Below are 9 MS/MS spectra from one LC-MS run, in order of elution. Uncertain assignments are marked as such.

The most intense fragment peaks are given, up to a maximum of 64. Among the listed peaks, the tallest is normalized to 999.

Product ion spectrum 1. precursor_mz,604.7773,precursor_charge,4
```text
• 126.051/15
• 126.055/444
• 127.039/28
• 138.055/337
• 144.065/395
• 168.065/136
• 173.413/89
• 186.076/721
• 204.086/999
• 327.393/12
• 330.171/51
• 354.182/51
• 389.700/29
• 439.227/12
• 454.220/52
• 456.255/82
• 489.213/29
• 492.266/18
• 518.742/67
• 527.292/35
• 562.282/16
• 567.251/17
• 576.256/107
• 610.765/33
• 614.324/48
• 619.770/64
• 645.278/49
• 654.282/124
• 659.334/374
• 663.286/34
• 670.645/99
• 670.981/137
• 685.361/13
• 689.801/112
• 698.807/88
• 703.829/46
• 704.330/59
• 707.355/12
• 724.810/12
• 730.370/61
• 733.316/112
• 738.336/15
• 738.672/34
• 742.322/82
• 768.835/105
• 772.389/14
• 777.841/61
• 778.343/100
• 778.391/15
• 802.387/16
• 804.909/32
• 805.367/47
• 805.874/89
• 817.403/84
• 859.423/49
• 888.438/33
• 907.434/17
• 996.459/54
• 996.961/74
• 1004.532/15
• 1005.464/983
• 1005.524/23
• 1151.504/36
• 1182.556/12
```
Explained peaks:
| m/z | ion |
|---|---|
| 456.255 | y4 |
| 527.292 | y5 |
| 614.324 | y6 |
| 685.361 | y7 |
| 772.389 | y8 |
| 859.423 | y9 |
| 492.266 | b4 |
| 707.355 | b7 |
| 354.182 | b7++ |
| 778.391 | b8 |
| 389.700 | b8++ |
| 907.434 | b9 |
| 454.220 | b9++ |
| 518.742 | b10++ |
| 1151.504 | b11 |
| 576.256 | b11++ |
| 619.770 | b12++ |
| 663.286 | b13++ |
| 698.807 | b14++ |
| 742.322 | b15++ |
| 777.841 | b16++ |
| 439.227 | y4-NH3 |
| 567.251 | b11-H2O++ |
| 610.765 | b12-H2O++ |
| 654.282 | b13-H2O++ |
| 689.801 | b14-H2O++ |
| 733.316 | b15-H2O++ |
| 768.835 | b16-H2O++ |
| 138.055 | HexNAc fragment oxonium |
| 144.065 | HexNAc fragment oxonium |
| 168.065 | HexNAc-2H2O oxonium |
| 186.076 | HexNAc-H2O oxonium |
| 204.086 | HexNAc oxonium |
| 670.645 | Y0+++ |
| 738.336 | Y1+++ |
| 1005.464 | Y0++ |
| 670.981 | Y0+++ isotope |
| 738.672 | Y1+++ isotope |
| 778.343 | b16++ isotope |
Match: RTPHSGAAEEDSSASAPPSR, carrying O-linked sugar of composition HexNAc2 (+406.159 Da) at an undetermined site
Probability: 90%

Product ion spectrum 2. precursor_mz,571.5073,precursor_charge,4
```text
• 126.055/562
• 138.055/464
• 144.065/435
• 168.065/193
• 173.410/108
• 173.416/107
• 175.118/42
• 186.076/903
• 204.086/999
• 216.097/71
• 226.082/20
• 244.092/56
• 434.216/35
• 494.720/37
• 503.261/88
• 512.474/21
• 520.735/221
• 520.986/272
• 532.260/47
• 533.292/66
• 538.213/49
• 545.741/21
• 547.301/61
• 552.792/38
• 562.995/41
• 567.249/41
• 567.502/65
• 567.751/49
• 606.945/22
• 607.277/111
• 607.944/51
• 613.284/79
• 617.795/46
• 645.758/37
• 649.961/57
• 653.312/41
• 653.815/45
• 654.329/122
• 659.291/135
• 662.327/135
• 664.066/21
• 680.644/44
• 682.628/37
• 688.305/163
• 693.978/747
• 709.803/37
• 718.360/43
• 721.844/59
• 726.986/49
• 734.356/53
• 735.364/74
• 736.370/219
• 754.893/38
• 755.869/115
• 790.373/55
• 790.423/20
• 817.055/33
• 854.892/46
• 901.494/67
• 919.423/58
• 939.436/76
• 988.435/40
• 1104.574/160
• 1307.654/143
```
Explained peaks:
| m/z | ion |
|---|---|
| 175.118 | y1 |
| 434.216 | y3 |
| 547.301 | y4 |
| 662.327 | y5 |
| 790.423 | y6 |
| 503.261 | y8++ |
| 617.795 | y11++ |
| 653.312 | y12++ |
| 721.844 | y13++ |
| 790.373 | y14++ |
| 854.892 | y15++ |
| 244.092 | b2 |
| 538.213 | b10++ |
| 645.758 | b12++ |
| 709.803 | b13++ |
| 226.082 | b2-H2O |
| 216.097 | a2 |
| 138.055 | HexNAc fragment oxonium |
| 144.065 | HexNAc fragment oxonium |
| 168.065 | HexNAc-2H2O oxonium |
| 186.076 | HexNAc-H2O oxonium |
| 204.086 | HexNAc oxonium |
| 520.735 | Y0++++ |
| 693.978 | Y0+++ |
| 520.986 | Y0++++ isotope |
| 653.815 | y12++ isotope |
Match: NEQEHHAGGDS[+203.0794]QKDIMQR
Probability: 90%

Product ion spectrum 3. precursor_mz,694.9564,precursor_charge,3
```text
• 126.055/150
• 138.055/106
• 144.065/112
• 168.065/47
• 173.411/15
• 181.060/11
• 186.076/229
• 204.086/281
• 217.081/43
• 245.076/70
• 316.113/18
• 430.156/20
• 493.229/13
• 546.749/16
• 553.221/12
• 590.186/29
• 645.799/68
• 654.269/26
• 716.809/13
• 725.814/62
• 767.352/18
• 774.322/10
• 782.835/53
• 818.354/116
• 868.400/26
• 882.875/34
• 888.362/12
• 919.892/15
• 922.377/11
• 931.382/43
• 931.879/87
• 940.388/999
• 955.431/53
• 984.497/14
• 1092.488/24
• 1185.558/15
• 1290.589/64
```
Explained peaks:
| m/z | ion |
|---|---|
| 553.221 | y4 |
| 654.269 | y5 |
| 767.352 | y6 |
| 868.400 | y7 |
| 955.431 | y8 |
| 1092.488 | y9 |
| 546.749 | y9++ |
| 1290.589 | y11 |
| 645.799 | y11++ |
| 725.814 | y12++ |
| 782.835 | y13++ |
| 818.354 | y14++ |
| 882.875 | y15++ |
| 245.076 | b2 |
| 316.113 | b3 |
| 430.156 | b4 |
| 590.186 | b5 |
| 716.809 | y12-H2O++ |
| 774.322 | y13-NH3++ |
| 217.081 | a2 |
| 138.055 | HexNAc fragment oxonium |
| 144.065 | HexNAc fragment oxonium |
| 168.065 | HexNAc-2H2O oxonium |
| 186.076 | HexNAc-H2O oxonium |
| 204.086 | HexNAc oxonium |
| 940.388 | Y0++ |
Match: DEANC[+57.0215]PTHSTLTC[+57.0215]MSR plus O-linked sugar of composition HexNAc1 (+203.079 Da), site not determined
Probability: 90%

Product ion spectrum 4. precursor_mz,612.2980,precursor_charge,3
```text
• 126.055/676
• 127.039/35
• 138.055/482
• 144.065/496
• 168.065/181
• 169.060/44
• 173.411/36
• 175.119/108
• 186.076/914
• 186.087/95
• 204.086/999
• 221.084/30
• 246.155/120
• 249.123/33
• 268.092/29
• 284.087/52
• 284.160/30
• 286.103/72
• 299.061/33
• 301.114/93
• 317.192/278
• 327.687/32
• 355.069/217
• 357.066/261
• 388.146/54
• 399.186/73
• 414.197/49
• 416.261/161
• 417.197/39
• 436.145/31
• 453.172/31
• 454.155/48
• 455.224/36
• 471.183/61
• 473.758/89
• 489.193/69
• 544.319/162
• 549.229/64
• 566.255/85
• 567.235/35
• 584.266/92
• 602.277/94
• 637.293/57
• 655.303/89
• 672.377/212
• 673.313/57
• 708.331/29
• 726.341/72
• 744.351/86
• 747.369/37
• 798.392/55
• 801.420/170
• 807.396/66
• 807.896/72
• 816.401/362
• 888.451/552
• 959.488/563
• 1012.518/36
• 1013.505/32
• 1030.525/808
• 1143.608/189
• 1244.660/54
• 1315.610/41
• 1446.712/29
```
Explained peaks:
| m/z | ion |
|---|---|
| 175.119 | y1 |
| 246.155 | y2 |
| 317.192 | y3 |
| 416.261 | y4 |
| 544.319 | y5 |
| 672.377 | y6 |
| 801.420 | y7 |
| 888.451 | y8 |
| 959.488 | y9 |
| 1030.525 | y10 |
| 1143.608 | y11 |
| 1244.660 | y12 |
| 1446.712 | y14 |
| 186.087 | b2 |
| 301.114 | b3 |
| 388.146 | b4 |
| 489.193 | b5 |
| 602.277 | b6 |
| 673.313 | b7 |
| 744.351 | b8 |
| 1315.610 | b13 |
| 1012.518 | y10-H2O |
| 1013.505 | y10-NH3 |
| 169.060 | b2-NH3 |
| 284.087 | b3-NH3 |
| 471.183 | b5-H2O |
| 584.266 | b6-H2O |
| 655.303 | b7-H2O |
| 726.341 | b8-H2O |
| 138.055 | HexNAc fragment oxonium |
| 144.065 | HexNAc fragment oxonium |
| 168.065 | HexNAc-2H2O oxonium |
| 186.076 | HexNAc-H2O oxonium |
| 204.086 | HexNAc oxonium |
| 816.401 | Y0++ |
| 417.197 | int. DSTI |
Match: GQDSTIAASEQQVAAR + O-linked sugar of composition HexNAc1 (+203.079 Da) (site open)
Probability: 90%

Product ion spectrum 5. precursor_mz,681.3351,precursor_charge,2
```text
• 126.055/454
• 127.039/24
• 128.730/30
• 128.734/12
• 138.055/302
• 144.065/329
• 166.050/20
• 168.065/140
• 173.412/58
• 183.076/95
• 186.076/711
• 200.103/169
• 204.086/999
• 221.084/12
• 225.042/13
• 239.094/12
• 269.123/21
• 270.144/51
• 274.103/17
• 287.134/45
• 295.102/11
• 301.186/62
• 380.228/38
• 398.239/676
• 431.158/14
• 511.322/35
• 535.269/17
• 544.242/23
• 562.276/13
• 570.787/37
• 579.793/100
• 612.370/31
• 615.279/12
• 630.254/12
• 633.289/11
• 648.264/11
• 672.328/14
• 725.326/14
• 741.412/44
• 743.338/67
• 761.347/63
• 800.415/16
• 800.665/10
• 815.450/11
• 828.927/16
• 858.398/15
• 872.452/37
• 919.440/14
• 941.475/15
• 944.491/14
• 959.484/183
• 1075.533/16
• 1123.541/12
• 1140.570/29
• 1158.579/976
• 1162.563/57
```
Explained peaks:
| m/z | ion |
|---|---|
| 301.186 | y3 |
| 398.239 | y4 |
| 511.322 | y5 |
| 612.370 | y6 |
| 741.412 | y7 |
| 872.452 | y8 |
| 959.484 | y9 |
| 200.103 | b2 |
| 287.134 | b3 |
| 648.264 | b6 |
| 761.347 | b7 |
| 858.398 | b8 |
| 380.228 | y4-H2O |
| 941.475 | y9-H2O |
| 535.269 | y10-H2O++ |
| 183.076 | b2-NH3 |
| 269.123 | b3-H2O |
| 630.254 | b6-H2O |
| 743.338 | b7-H2O |
| 138.055 | HexNAc fragment oxonium |
| 144.065 | HexNAc fragment oxonium |
| 168.065 | HexNAc-2H2O oxonium |
| 186.076 | HexNAc-H2O oxonium |
| 204.086 | HexNAc oxonium |
| 579.793 | Y0++ |
| 1158.579 | Y0 |
Match: AQSMETLPPGK with O-linked sugar of composition HexNAc1 (+203.079 Da) (unlocalised)
Probability: 90%

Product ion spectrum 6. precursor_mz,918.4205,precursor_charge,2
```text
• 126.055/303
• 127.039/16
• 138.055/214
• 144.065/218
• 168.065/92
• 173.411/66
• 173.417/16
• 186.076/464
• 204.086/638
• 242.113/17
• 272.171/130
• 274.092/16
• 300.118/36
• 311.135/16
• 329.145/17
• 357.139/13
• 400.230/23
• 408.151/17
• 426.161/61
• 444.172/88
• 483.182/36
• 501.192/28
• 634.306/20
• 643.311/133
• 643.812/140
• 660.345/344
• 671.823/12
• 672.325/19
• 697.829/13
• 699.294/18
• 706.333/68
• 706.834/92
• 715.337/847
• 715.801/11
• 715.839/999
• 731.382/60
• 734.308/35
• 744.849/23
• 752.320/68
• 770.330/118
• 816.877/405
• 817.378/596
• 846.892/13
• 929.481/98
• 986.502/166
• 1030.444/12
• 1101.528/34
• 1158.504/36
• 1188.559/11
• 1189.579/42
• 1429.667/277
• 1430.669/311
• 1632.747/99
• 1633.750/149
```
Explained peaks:
| m/z | ion |
|---|---|
| 272.171 | y2 |
| 400.230 | y3 |
| 660.345 | y5 |
| 731.382 | y6 |
| 929.481 | y8 |
| 986.502 | y9 |
| 1101.528 | y10 |
| 1188.559 | y11 |
| 643.311 | y12++ |
| 671.823 | y13++ |
| 242.113 | b3 |
| 329.145 | b4 |
| 444.172 | b5 |
| 501.192 | b6 |
| 699.294 | b8 |
| 770.330 | b9 |
| 1030.444 | b11 |
| 1158.504 | b12 |
| 634.306 | y12-H2O++ |
| 311.135 | b4-H2O |
| 426.161 | b5-H2O |
| 483.182 | b6-H2O |
| 752.320 | b9-H2O |
| 138.055 | HexNAc fragment oxonium |
| 144.065 | HexNAc fragment oxonium |
| 168.065 | HexNAc-2H2O oxonium |
| 186.076 | HexNAc-H2O oxonium |
| 204.086 | HexNAc oxonium |
| 715.337 | Y0++ |
| 816.877 | Y1++ |
| 1429.667 | Y0 |
| 1632.747 | Y1 |
| 300.118 | int. PSD |
| 357.139 | int. GPSD |
| 643.812 | y12++ isotope |
| 672.325 | y13++ isotope |
| 715.839 | Y0++ isotope |
| 817.378 | Y1++ isotope |
| 1430.669 | Y0 isotope |
| 1633.750 | Y1 isotope |
Match: SGPSDGPTAPYQPR and O-linked sugar of composition HexNAc2 (+406.159 Da), position not fixed by the fragments
Probability: 90%

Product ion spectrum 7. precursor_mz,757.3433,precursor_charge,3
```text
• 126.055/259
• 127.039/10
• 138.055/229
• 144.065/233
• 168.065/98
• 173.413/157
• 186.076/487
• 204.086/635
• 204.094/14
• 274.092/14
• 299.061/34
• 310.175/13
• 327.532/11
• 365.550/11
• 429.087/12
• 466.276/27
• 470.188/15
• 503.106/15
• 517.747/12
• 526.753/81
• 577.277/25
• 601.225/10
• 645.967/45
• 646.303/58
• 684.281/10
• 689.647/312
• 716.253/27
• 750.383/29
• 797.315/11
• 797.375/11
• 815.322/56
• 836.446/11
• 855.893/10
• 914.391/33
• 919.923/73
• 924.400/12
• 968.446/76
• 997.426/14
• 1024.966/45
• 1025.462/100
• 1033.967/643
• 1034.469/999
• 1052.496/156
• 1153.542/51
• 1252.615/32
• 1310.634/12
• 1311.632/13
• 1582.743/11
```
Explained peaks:
| m/z | ion |
|---|---|
| 310.175 | y2 |
| 466.276 | y3 |
| 797.375 | y6 |
| 1052.496 | y9 |
| 526.753 | y9++ |
| 1153.542 | y10 |
| 577.277 | y10++ |
| 1252.615 | y11 |
| 855.893 | y15++ |
| 919.923 | y17++ |
| 968.446 | y18++ |
| 645.967 | y18+++ |
| 601.225 | b6 |
| 716.253 | b7 |
| 815.322 | b8 |
| 914.391 | b9 |
| 517.747 | y9-H2O++ |
| 797.315 | b8-H2O |
| 997.426 | b10-H2O |
| 138.055 | HexNAc fragment oxonium |
| 144.065 | HexNAc fragment oxonium |
| 168.065 | HexNAc-2H2O oxonium |
| 186.076 | HexNAc-H2O oxonium |
| 204.086 | HexNAc oxonium |
| 689.647 | Y0+++ |
| 1033.967 | Y0++ |
| 470.188 | int. PGAED |
| 646.303 | y18+++ isotope |
| 1034.469 | Y0++ isotope |
Match: MPGAEDDVVTPGTSEDRYK + O-linked sugar of composition HexNAc1 (+203.079 Da) (site open)
Probability: 90%

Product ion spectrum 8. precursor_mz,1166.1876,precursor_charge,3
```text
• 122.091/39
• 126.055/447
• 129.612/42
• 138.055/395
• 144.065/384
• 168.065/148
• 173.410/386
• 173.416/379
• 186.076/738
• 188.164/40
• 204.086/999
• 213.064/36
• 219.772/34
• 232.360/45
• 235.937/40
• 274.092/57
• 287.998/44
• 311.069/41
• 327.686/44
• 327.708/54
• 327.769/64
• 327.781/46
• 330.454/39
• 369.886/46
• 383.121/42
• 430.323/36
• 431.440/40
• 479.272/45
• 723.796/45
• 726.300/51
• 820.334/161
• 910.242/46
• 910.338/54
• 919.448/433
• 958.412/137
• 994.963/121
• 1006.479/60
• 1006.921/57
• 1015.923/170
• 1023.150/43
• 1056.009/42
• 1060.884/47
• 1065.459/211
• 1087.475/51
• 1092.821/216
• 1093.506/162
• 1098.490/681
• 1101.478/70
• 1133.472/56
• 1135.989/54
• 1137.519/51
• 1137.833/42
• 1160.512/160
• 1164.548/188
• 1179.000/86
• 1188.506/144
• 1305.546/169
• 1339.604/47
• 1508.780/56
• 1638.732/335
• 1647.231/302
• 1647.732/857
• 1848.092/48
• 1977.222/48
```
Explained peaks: none
Match: unidentified

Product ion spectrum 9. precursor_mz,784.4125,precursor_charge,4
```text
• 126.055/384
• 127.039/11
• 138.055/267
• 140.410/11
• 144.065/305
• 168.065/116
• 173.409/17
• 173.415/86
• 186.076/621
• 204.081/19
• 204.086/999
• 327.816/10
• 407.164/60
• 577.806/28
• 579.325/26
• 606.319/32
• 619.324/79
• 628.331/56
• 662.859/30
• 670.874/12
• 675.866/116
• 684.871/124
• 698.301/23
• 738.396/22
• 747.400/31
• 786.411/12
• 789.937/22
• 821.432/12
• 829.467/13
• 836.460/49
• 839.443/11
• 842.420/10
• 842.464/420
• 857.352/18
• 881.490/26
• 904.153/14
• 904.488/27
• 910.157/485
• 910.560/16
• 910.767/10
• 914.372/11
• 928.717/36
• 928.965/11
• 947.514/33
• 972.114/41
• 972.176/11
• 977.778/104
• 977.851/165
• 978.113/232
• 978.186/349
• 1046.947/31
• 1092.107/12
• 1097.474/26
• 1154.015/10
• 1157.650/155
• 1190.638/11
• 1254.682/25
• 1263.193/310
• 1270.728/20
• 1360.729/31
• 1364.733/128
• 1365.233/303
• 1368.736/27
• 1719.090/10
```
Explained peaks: none
Match: not identified

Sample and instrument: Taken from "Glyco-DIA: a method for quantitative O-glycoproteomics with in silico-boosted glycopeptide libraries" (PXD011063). The sample originates from Homo sapiens. Recorded for this sample: material: cells; extract: tryptic digest, VVA lectin enrichment (Tn glycopeptides). The enzyme used for digestion was trypsin. Instrument: Orbitrap Fusion, HCD.